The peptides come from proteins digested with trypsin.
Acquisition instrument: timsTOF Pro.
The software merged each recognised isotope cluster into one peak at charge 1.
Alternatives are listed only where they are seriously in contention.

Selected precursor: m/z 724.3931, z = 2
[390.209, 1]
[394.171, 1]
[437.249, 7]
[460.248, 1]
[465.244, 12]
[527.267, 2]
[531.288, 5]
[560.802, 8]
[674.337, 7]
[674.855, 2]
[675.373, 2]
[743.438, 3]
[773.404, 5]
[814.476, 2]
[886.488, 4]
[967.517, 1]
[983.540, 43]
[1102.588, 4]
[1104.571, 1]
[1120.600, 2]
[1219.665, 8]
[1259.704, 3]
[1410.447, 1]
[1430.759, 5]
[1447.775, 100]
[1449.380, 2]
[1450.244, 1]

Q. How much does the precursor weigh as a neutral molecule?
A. The m/z less the proton mass (1.00728), all multiplied by 2, is 1446.772 Da.

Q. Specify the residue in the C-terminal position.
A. Arginine, symbol R.

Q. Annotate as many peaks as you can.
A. 390.21 is y3 | 527.27 is y4 | 674.34 is y5 | 773.40 is y6 | 886.49 is y7 | 983.54 is y8 | 1120.60 is y9 | 560.80 is y9(2+) | 1219.67 is y10 | 674.86 is y11(2+) | 465.24 is b4 | 1102.59 is y9-H2O | 437.25 is a4 | 1447.78 is precursor

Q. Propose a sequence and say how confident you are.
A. VEVHPLVFHTNR (99%)

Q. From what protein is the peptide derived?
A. GTP-binding nuclear protein Ran (Ran, P62827), residues 45 to 56.

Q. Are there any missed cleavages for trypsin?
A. No.

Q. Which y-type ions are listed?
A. y3, y4, y5, y6, y7, y8, y9, y10 and y11.